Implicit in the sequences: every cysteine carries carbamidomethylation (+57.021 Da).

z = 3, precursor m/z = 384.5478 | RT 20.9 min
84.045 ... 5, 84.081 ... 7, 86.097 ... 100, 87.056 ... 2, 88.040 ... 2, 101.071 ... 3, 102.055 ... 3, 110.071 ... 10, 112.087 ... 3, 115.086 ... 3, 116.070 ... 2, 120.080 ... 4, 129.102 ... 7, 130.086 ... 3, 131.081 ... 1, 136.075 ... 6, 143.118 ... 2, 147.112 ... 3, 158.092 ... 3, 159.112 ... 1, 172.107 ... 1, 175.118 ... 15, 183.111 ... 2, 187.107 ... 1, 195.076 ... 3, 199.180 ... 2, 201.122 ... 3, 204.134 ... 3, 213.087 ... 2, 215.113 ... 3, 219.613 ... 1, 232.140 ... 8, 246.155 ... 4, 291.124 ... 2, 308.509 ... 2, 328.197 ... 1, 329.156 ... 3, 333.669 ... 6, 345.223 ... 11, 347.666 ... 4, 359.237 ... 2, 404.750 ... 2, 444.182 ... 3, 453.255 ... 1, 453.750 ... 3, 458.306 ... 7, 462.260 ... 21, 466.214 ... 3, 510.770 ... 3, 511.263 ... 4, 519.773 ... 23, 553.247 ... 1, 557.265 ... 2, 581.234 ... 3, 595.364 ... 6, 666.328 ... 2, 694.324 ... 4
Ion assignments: 175.118 (y1 +R) | 232.140 (y2 +G) | 345.223 (y3 +L) | 458.306 (y4 +L) | 595.364 (y5 +H) | 462.260 (y8++ +GRD) | 308.509 (y8+++) | 519.773 (y9++ +D) | 557.265 (b5) | 694.324 (b6 +H) | 347.666 (b6++) | 158.092 (y1-NH3) | 215.113 (y2-NH3) | 328.197 (y3-NH3) | 453.255 (y8-H2O++) | 453.750 (y8-NH3++) | 510.770 (y9-H2O++) | 511.263 (y9-NH3++) | 201.122 (a2) | 666.328 (a6) | 329.156 (internal DGR) | 444.182 (internal DGRD) | 466.214 (internal GRDH) | 86.097 (L/I immonium) | 88.040 (D immonium) | 110.071 (H immonium) | 112.087 (R-NH3 immonium)
Best candidate: IDGRDHLLGR, probability 0.99
Mods: none | Elemental formula: C48H82N18O15 | Calculated mass: 1150.6207 Da | From protein: Uncharacterized protein (PTTT1_LOCUS27244, A0A8J9X4R9) | Position in protein: 9-18

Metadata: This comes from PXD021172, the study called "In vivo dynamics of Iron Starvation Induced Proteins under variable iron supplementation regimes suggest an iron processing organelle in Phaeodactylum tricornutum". In terms of species, the sample is from Phaeodactylum tricornutum. Sample conditions: material: cells. The peptides come from proteins digested with trypsin. MS/MS acquired on Q Exactive Plus.